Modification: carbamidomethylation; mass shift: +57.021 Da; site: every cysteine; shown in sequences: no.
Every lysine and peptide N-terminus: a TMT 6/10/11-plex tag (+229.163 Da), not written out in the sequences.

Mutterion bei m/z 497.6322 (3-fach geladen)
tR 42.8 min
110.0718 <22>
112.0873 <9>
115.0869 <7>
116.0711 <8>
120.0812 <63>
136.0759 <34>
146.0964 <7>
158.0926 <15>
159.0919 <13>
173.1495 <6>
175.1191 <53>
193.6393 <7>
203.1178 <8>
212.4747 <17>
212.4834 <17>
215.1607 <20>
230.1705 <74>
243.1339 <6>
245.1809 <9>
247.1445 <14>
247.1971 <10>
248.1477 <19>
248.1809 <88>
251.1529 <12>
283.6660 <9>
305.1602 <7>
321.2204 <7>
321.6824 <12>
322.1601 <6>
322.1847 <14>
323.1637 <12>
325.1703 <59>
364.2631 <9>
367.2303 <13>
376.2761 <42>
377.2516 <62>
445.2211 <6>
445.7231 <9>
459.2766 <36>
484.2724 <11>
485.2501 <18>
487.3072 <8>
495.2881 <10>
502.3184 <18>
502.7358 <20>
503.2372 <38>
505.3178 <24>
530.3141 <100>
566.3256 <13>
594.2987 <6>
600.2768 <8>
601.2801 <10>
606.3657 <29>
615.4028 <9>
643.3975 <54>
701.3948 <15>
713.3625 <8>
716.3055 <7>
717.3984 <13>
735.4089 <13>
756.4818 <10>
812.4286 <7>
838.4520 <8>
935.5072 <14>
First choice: TQAILETEK [secure]
Mods: only the fixed ones; Chemical formula: C60[13C]8H117N13[15N]2O21; Calculated monoisotopic mass: 1489.8758 Da; Precursor error: -0.7 ppm; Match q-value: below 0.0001; Protein: Peptidyl-prolyl cis-trans isomerase (rot, P29820); Taxon: Synechococcus elongatus
Assignments: [(230.1705, "tag ion"), (376.2761, "y1"), (459.2766, "b2"), (487.3072, "y2-H2O"), (502.3184, "a3"), (505.3178, "y2"), (530.3141, "b3"), (606.3657, "y3"), (615.4028, "a4"), (643.3975, "b4"), (717.3984, "y4-H2O"), (735.4089, "y4"), (756.4818, "b5")]
Further peaks fit a co-eluting peptide: HQAIVEVFYR, charge 3, m/z 497.62; its peaks: y1 175.1191, y3 485.2501, b2 495.2881, b3 566.3256, y5 713.3625, y6 812.4286

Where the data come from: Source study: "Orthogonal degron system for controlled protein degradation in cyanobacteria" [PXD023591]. The sample comes from Synechococcus elongatus PCC 7942 = FACHB-805. Conditions of this sample: strain: PCC 7942; method: TMT labelling, nanoLC-MS/MS Q Exactive HF-X, HCD DDA; mixed conditions: uninduced, 2 h induced, 4 h induced degron system (3 replicates each). Digest: trypsin.